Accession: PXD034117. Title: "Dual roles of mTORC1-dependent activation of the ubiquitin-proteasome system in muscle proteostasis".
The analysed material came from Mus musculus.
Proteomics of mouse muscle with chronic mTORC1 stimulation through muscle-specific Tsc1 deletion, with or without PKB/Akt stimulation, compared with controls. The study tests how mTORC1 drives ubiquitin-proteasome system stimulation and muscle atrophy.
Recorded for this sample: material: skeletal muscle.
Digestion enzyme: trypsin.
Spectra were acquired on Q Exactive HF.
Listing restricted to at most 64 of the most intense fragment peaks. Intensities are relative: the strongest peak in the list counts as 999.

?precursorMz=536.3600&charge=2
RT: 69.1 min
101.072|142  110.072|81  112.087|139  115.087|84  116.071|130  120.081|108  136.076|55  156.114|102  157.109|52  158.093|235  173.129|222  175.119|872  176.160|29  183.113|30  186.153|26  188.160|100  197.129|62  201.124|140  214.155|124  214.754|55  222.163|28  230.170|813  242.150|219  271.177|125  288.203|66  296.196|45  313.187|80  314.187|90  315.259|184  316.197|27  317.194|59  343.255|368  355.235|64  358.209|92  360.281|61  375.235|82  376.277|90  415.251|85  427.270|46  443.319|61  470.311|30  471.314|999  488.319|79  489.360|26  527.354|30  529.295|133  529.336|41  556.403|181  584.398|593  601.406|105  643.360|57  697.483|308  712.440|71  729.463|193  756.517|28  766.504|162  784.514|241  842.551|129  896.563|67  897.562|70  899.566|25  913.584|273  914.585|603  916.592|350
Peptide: (tmt)-LQILSLR
Reliability: 98%
Lower-ranked matches: n/a
PTMs: a TMT 6/10/11-plex tag on the N-terminus; Calculated mass: 1070.7015 Da; Precursor mass error: +3.7 ppm; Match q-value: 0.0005; Measured neutral mass: 1070.705 Da; Stretches of unproven order: none
Fragment matches: 101.072 imm. Q, 112.087 imm. R-NH3, 157.109 y1-H2O, 158.093 y1-NH3, 173.129 int. LS-CO, 175.119 y1, 183.113 int. LS-H2O, 201.124 int. LS, 214.155 int. QI-CO, 230.170 tag ion, 242.150 int. QI, 271.177 y2-NH3, 288.203 y2, 315.259 a1, 343.255 b1, 355.235 int. QIL, 358.209 y3-NH3, 375.235 y3, 443.319 a2, 470.311 y4-H2O, 471.314 b2, 488.319 y4, 527.354 prec-H2O^2, 556.403 a3, 584.398 b3, 601.406 y5, 697.483 b4, 712.440 y6-NH3, 729.463 y6, 756.517 a5, 766.504 b5-H2O, 784.514 b5